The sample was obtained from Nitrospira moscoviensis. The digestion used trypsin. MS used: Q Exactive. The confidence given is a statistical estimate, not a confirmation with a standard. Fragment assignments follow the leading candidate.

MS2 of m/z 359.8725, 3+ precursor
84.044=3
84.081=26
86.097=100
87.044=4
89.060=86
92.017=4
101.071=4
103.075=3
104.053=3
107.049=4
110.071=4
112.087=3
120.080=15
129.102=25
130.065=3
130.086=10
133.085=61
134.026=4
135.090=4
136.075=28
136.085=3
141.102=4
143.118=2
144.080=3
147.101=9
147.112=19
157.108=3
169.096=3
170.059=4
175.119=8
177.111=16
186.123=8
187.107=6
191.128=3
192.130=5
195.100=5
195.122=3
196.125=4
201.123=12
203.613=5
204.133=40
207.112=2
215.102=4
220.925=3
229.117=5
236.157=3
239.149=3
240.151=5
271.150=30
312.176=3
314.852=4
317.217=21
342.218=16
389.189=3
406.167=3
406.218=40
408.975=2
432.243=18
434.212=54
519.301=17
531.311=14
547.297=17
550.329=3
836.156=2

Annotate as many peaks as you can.
  84.08 imm. K-NH3
  86.10 imm. L/I
  112.09 imm. R-NH3
  129.10 y1-H2O
  130.09 y1-NH3
  136.08 imm. Y
  147.11 y1
  186.12 y2-H2O
  187.11 y2-NH3
  201.12 int. DL-CO
  204.13 y2
  215.10 int. VD
  229.12 int. DL
  271.15 b2
  317.22 y3
  406.22 a3
  432.24 y4
  434.21 b3
  519.30 a4
  531.31 y5
  547.30 b4

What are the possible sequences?
RNYLVDLGK
Match confidence: firm, 99%

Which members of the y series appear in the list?
y1, y2, y3, y4 and y5.